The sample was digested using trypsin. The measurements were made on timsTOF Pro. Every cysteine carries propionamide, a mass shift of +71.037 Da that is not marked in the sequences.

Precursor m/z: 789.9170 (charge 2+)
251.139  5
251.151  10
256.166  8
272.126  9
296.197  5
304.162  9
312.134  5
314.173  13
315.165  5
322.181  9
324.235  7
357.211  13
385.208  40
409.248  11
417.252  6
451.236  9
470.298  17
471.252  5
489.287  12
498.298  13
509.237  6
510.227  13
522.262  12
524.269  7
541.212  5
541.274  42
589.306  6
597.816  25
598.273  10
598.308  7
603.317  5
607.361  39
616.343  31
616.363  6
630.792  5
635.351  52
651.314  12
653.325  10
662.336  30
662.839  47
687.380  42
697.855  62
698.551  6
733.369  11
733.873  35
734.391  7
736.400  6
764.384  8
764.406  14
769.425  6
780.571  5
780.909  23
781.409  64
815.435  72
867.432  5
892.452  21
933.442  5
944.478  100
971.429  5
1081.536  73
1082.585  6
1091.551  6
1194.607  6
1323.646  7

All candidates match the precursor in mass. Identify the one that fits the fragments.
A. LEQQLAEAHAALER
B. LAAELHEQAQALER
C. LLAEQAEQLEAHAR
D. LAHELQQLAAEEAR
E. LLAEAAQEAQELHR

Pick B, LAAELHEQAQALER. Count of matched b and y ions: 4 for A, 21 for B, 1 for C, 3 for D and 4 for E.

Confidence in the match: 99%
Matched peaks: internal-LH 251.151, b3 256.166, internal-AAE 272.126, y2 304.162, internal-AEL 314.173, a4 357.211, b4 385.208, y3 417.252, a5 470.298, y4-NH3 471.252, b5 498.298, internal-ELHE 509.237, y9++ 541.274, y10-NH3++ 589.306, y10++ 597.816, a6 607.361, y5 616.343, b6 635.351, y11-H2O++ 653.325, y11++ 662.336, y11++ isotope 662.839, y6 687.380, y12++ 697.855, y13++ 733.369, a7 736.400, b7 764.384, prec-H2O++ 780.909, prec-NH3++ 781.409, y7 815.435, b8 892.452, y8 944.478, y9 1081.536, b10 1091.551, y10 1194.607, y11 1323.646